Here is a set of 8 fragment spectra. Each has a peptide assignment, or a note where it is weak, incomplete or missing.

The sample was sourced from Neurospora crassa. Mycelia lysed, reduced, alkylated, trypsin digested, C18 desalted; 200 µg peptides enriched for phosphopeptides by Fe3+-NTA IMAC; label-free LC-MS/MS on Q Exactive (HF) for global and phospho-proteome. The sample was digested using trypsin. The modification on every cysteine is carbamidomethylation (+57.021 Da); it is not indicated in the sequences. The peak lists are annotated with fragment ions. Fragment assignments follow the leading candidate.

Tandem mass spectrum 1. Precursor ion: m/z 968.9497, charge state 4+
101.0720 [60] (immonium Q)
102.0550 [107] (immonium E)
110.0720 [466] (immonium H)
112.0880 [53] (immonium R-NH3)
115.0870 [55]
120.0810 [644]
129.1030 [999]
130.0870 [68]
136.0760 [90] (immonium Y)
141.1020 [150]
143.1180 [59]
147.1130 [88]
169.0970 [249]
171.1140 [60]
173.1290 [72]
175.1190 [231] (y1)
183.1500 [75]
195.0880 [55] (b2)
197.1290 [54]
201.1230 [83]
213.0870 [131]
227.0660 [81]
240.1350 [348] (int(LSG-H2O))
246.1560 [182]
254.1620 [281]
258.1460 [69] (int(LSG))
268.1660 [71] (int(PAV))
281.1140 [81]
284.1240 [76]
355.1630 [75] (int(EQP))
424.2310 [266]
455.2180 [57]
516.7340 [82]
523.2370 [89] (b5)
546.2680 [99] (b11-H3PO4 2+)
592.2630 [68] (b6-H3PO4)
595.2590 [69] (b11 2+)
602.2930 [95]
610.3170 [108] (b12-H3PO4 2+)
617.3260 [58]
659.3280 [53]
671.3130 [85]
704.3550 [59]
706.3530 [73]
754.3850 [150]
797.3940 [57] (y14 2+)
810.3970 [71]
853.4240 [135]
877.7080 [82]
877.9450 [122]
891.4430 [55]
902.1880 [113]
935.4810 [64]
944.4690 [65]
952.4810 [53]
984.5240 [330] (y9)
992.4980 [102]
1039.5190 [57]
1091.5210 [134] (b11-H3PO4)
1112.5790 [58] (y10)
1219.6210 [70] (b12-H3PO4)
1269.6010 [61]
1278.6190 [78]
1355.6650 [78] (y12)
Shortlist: {"HGGRDS(+79.97)LSGIEKPAVEASENYTHNEQPNTGNLNVR with an M+2 precursor": "possible, 50%", "HGGRDSLS(+79.97)GIEKPAVEASENYTHNEQPNTGNLNVR with an M+2 precursor": "unlikely, 25%", "HGGRDS(+79.97)LSGIEKPAVEASEN(+0.98)YTHNEQPNTGNLNVR with an M+1 precursor": "unlikely, 10%"}

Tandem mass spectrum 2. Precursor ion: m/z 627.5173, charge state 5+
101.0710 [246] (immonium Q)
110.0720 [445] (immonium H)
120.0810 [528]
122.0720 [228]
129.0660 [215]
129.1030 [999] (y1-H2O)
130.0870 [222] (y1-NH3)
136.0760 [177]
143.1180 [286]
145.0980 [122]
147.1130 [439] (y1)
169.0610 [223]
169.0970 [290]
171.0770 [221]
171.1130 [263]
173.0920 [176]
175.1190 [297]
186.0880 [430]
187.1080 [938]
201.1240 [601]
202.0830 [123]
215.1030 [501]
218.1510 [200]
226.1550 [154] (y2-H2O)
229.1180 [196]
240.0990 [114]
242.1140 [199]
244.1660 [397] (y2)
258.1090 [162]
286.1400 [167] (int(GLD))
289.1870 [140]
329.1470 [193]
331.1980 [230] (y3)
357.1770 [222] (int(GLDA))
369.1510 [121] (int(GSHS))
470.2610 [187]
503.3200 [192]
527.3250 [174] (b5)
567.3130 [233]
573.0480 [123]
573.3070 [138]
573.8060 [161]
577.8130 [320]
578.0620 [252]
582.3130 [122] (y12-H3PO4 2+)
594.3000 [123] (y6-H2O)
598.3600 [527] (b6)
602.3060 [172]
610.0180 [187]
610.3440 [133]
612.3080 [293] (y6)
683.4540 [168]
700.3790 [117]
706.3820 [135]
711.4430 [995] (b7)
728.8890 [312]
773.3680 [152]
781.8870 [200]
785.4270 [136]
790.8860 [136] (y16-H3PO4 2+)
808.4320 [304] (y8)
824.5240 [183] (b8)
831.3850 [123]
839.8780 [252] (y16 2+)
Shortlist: {"KLGLDAILGQSSTAVSNTDGKTS(+79.97)PVGSHSPK with an M+1 precursor": "likely, 70%", "KLGLDAILGQSSTAVSNTDGKT(+79.97)SPVGSHSPK with an M+1 precursor": "unlikely, 15%"}

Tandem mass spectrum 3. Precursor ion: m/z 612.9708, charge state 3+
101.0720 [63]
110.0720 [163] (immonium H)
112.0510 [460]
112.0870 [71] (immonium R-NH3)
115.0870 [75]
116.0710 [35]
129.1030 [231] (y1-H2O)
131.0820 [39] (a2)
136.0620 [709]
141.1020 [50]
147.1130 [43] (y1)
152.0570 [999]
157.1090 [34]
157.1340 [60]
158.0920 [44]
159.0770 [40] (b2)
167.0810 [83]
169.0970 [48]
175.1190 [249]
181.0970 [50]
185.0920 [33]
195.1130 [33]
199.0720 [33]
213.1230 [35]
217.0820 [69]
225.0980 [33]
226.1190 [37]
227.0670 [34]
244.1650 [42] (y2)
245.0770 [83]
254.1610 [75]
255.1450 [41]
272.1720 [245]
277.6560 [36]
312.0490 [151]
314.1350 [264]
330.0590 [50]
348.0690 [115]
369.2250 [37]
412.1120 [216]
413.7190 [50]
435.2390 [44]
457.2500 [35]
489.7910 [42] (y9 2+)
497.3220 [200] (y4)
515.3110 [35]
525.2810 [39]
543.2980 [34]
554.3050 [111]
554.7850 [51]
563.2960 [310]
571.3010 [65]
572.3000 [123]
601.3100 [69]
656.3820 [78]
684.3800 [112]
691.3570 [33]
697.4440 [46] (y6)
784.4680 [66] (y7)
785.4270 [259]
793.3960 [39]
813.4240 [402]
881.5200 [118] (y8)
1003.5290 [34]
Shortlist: {"ASS(+79.97)PTHTPPPSTVPRPK": "possible, 40%", "ASSPTHT(+79.97)PPPSTVPRPK": "unlikely, 35%", "ASSPT(+79.97)HTPPPSTVPRPK": "unlikely, 10%"}

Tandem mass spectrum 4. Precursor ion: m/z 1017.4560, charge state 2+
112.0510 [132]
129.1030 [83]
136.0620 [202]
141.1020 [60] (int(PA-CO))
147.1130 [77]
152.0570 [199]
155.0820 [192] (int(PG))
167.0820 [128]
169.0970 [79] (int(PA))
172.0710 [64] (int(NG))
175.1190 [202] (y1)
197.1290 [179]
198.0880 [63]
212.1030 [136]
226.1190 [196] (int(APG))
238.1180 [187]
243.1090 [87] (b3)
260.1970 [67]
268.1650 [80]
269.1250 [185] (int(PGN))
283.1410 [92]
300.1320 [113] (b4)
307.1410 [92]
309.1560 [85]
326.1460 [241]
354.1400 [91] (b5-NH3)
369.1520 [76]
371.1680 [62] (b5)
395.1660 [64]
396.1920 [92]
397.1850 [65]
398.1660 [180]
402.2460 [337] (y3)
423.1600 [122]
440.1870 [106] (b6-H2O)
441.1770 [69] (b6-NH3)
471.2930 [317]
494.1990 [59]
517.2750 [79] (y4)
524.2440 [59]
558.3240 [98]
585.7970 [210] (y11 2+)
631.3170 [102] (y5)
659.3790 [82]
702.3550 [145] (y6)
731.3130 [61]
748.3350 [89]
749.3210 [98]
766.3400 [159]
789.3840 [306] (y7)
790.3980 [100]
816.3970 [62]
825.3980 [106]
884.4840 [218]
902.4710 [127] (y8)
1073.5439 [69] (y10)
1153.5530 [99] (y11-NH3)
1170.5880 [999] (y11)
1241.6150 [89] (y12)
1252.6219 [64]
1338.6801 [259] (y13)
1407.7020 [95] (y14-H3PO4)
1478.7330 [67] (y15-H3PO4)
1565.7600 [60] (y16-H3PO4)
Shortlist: {"GANGASAS(+79.97)PAPGNLSANDNIR": "confident, 98%"}
Calculated mass: 2032.8964 Da

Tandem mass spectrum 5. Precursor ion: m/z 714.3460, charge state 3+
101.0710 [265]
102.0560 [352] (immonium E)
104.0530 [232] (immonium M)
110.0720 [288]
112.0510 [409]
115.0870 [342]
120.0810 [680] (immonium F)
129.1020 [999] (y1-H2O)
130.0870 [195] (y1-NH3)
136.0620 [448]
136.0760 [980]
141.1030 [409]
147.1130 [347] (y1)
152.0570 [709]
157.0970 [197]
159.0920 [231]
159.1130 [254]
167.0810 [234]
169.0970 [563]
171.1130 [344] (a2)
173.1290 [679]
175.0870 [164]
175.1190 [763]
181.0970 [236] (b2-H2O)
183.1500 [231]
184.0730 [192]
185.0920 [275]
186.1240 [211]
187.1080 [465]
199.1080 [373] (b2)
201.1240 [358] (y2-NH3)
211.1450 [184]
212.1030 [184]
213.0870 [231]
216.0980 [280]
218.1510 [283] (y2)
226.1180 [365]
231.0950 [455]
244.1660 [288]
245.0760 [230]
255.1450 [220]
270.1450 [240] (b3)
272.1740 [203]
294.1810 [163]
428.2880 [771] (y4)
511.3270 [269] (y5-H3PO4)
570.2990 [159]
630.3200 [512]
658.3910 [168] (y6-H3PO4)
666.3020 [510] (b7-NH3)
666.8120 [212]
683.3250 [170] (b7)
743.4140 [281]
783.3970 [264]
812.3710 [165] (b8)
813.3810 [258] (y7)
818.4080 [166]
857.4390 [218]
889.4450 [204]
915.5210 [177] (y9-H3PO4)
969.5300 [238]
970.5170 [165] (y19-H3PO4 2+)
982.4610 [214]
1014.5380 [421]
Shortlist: {"TPAPAMNETNVSLGFT(+79.97)PLAK with an M+2 precursor": "probable, 95%"}
Calculated mass: 2138.0119 Da

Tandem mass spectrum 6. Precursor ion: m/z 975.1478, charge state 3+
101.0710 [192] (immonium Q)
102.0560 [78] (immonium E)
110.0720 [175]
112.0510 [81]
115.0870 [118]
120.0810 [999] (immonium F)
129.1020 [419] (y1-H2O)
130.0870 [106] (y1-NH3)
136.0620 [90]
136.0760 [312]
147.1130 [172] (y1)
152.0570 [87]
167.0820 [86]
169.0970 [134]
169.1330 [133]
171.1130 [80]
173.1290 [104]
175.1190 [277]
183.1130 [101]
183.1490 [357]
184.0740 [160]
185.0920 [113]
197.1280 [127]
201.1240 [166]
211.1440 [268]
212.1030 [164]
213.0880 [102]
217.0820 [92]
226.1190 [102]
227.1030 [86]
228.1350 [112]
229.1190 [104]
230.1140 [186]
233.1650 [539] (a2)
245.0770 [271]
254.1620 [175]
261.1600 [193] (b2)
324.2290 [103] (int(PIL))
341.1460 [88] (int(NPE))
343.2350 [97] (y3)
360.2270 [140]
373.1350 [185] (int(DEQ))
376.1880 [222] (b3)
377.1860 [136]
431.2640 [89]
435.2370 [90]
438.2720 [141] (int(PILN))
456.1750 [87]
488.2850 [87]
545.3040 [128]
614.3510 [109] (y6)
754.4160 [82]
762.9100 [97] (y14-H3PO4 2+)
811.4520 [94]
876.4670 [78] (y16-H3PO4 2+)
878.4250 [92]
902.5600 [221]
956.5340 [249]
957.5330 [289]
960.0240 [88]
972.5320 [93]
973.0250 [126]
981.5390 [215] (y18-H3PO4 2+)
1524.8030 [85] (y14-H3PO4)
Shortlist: {"FLDEQTQPILNPETEKTS(+79.97)RPSSPVK with an M+2 precursor": "unlikely, 35%", "FLDEQTQPILNPETEKT(+79.97)SRPSSPVK with an M+2 precursor": "unlikely, 35%", "FLDEQTQPILNPET(+79.97)EKTSRPSSPVK with an M+2 precursor": "unlikely, 10%", "FLDEQTQPILNPETEKTSRPSS(+79.97)PVK with an M+2 precursor": "unlikely, 5%"}

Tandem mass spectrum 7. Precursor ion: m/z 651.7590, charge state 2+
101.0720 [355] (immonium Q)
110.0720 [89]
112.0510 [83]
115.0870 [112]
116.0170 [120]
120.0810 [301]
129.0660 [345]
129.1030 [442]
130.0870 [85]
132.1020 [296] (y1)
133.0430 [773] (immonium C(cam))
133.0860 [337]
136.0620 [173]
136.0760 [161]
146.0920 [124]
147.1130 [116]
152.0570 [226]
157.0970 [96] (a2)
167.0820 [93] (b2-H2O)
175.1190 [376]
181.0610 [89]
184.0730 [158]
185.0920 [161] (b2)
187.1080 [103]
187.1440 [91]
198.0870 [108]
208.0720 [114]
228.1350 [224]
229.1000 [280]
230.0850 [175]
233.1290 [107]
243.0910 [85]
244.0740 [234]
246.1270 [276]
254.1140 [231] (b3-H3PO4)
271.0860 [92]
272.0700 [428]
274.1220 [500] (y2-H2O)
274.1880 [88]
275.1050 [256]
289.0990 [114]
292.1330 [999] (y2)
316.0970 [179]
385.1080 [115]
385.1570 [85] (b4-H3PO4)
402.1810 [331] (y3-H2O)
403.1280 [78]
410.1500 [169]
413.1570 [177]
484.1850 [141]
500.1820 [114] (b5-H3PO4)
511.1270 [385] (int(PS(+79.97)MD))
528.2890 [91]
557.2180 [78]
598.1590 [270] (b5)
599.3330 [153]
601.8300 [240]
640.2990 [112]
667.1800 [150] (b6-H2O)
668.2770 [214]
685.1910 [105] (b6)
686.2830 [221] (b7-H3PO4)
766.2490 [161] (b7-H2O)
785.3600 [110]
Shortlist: {"SPS(+79.97)MDSVVQCL": "possible, 60%", "S(+79.97)PSMDSVVQCL": "unlikely, 35%"}

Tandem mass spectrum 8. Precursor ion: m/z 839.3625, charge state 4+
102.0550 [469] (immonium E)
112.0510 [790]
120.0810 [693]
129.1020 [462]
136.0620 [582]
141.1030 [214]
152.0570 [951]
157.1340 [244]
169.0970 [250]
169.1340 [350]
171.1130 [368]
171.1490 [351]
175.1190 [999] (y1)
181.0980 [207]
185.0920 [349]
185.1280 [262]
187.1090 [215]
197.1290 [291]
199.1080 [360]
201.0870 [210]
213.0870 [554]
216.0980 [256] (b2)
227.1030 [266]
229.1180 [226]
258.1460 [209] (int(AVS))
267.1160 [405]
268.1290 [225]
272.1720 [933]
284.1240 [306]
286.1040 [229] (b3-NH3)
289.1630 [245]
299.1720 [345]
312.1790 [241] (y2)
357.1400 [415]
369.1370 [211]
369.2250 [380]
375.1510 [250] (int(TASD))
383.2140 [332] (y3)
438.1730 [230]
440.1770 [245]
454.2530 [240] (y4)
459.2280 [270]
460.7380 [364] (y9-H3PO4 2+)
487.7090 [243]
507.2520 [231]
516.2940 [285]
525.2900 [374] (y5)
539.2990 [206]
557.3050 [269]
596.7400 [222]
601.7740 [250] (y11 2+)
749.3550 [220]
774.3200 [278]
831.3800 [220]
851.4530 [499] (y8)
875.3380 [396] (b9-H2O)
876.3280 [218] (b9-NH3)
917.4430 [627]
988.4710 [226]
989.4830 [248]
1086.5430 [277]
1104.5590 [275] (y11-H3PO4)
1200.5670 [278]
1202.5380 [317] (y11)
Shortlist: {"QSSTASDESVEAVSPTSSAGGTDPSS(+79.97)PTQAAAHR with an M+1 precursor": "probable, 85%"}
Calculated mass: 3352.4328 Da